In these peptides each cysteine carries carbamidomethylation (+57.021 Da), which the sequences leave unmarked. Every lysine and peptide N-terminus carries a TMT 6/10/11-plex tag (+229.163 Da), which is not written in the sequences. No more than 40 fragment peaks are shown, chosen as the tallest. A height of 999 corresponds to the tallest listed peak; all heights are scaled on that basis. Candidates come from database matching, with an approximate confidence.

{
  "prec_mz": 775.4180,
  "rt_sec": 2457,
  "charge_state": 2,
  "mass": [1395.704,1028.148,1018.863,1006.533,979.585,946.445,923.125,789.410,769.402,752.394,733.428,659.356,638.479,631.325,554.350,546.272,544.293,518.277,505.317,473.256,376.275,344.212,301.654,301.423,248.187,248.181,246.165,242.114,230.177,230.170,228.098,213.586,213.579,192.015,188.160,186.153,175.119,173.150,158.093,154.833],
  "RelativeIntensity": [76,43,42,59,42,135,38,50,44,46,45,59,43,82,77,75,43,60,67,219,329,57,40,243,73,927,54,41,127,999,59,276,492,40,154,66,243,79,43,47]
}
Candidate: GGEASWEVEK, high, 99%
Calculated mass: 1548.8190 Da
Cleavages seen: 8 of 9
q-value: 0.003
Marked peaks: 230.17 is cleaved tag | 344.21 is b2 | 376.28 is y1 | 473.26 is b3 | 505.32 is y2 | 544.29 is b4 | 631.33 is b5 | 733.43 is y4 | 946.45 is b7 | 1006.53 is y6

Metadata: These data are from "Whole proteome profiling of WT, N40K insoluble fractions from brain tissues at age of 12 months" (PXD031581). Source species: Mus musculus. Conditions of this sample: run type: fraction series; material: hippocampus; time: 12 months of age; extract: RIPA-insoluble fraction (8 M urea, 2% SDS); tmt mix: wild type and N40K transgenic; fraction: 32. The digest was prepared with trypsin. The measurements used Q Exactive HF as the mass spectrometer and HCD for fragmentation.